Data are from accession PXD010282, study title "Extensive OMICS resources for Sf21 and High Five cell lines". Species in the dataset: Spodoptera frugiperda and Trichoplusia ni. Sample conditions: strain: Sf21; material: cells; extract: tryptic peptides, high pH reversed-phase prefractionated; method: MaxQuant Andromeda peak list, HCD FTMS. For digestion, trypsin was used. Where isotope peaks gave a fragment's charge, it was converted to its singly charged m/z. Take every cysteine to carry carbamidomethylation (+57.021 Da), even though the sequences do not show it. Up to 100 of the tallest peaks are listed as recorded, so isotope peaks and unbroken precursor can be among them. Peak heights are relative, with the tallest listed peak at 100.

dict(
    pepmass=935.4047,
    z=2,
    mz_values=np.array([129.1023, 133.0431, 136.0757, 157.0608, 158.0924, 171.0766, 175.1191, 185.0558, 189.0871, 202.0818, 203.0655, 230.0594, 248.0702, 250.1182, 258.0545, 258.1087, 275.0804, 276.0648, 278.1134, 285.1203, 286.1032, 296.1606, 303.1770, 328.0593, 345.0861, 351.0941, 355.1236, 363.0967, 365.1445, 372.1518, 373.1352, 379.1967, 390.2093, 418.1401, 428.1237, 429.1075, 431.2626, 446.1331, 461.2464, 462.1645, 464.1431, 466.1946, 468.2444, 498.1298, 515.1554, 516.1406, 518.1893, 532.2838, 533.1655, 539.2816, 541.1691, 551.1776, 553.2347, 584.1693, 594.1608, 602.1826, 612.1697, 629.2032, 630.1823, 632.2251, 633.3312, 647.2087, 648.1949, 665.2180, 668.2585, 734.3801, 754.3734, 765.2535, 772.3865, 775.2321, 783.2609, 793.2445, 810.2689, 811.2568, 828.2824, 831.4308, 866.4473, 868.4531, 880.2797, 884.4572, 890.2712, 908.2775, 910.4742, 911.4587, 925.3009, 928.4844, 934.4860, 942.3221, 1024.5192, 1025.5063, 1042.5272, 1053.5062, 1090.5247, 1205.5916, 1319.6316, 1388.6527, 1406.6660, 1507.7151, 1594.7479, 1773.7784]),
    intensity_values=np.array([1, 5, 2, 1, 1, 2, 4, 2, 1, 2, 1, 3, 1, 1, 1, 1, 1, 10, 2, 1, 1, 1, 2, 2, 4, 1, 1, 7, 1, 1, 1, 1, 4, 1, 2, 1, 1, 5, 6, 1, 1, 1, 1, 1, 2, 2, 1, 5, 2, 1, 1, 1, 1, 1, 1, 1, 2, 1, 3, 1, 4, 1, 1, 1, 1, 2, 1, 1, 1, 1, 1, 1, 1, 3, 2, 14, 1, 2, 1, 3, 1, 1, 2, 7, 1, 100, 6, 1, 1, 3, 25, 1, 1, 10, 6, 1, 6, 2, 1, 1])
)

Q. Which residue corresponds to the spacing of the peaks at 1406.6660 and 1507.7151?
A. It works out to 101.0491, which fits threonine (T) (residue mass 101.0477).

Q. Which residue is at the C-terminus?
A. Arginine (R).

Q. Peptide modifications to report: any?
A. No.

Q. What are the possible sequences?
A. CDSTSNYNPPTTAASQR, 99%

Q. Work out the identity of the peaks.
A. 133.0431 = a1 | 136.0757 = immonium Y | 158.0924 = y1-NH3 | 171.0766 = internal-ST-H2O | 175.1191 = y1 | 185.0558 = internal-DS-H2O | 189.0871 = internal-ST | 202.0818 = internal-SN | 203.0655 = internal-DS | 248.0702 = a2 | 250.1182 = internal-NY-CO | 258.0545 = b2-H2O | 276.0648 = b2 | 278.1134 = internal-NY | 296.1606 = internal-PPT | 303.1770 = y2 | 345.0861 = b3-H2O | 363.0967 = b3 | 365.1445 = internal-SNY | 390.2093 = y3 | 446.1331 = b4-H2O | 461.2464 = y4 | 464.1431 = b4 | 466.1946 = internal-TSNY | 468.2444 = internal-PPTTA | 532.2838 = y5 | 533.1655 = b5-H2O | 539.2816 = internal-PPTTAA | 551.1776 = b5 | 633.3312 = y6 | 647.2087 = b6-H2O | 648.1949 = b6-NH3 | 665.2180 = b6 | 734.3801 = y7 | 810.2689 = b7-H2O | 811.2568 = b7-NH3 | 828.2824 = b7 | 831.4308 = y8 | 910.4742 = y9-H2O | 911.4587 = y9-NH3 | 925.3009 = b8-NH3 | 928.4844 = y9 | 942.3221 = b8 | 1024.5192 = y10-H2O | 1025.5063 = y10-NH3 | 1042.5272 = y10 | 1205.5916 = y11 | 1319.6316 = y12 | 1388.6527 = y13-H2O | 1406.6660 = y13 | 1507.7151 = y14 | 1594.7479 = y15